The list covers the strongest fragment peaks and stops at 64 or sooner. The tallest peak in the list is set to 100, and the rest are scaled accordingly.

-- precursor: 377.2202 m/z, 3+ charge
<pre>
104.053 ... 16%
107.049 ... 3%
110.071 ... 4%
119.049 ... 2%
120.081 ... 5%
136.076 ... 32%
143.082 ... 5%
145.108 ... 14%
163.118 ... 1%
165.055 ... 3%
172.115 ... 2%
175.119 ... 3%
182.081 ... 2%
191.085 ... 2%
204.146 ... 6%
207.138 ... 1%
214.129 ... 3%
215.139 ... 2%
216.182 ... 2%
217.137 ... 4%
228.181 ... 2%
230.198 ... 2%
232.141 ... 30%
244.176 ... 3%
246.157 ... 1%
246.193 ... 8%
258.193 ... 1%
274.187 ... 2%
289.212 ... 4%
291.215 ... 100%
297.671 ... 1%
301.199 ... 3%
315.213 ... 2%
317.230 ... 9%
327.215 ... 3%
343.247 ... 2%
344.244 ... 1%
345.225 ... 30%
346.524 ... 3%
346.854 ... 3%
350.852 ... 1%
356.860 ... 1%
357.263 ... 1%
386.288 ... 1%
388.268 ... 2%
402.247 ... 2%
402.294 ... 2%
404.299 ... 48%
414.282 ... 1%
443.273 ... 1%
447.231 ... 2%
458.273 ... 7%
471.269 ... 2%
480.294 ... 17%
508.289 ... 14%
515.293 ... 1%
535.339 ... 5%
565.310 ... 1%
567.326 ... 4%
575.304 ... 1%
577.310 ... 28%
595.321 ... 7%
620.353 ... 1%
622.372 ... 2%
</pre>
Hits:
1. [iTRAQ4plex]-SLYSMIK[iTRAQ4plex] - very high, 99%
Modifications: an iTRAQ 4-plex tag on the N-terminus and an iTRAQ 4-plex tag on K7; Molecular formula: C46[13C]6H88N10[15N]2O13S; Calculated monoisotopic mass: 1128.6457 Da; Cleavages seen: 6 of 6; Neutral mass: 1128.639 Da; Order not shown by the fragments: none
Peak annotations: 104.05 (imm. M) | 136.08 (imm. Y) | 145.11 (intact tag) | 204.15 (a1) | 232.14 (b1) | 274.19 (y1-NH3) | 291.22 (y1) | 317.23 (a2) | 327.22 (b2-H2O) | 345.23 (b2) | 386.29 (y2-H2O) | 404.30 (y2) | 480.29 (a3) | 508.29 (b3) | 535.34 (y3) | 567.33 (a4) | 577.31 (b4-H2O) | 595.32 (b4) | 622.37 (y4)

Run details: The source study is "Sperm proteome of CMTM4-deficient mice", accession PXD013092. organism=Mus musculus. Sample conditions: material: sperm; itraq mix: Cmtm4 knockout and wild type. Protein digestion was performed with trypsin. Instrument of acquisition: Q Exactive.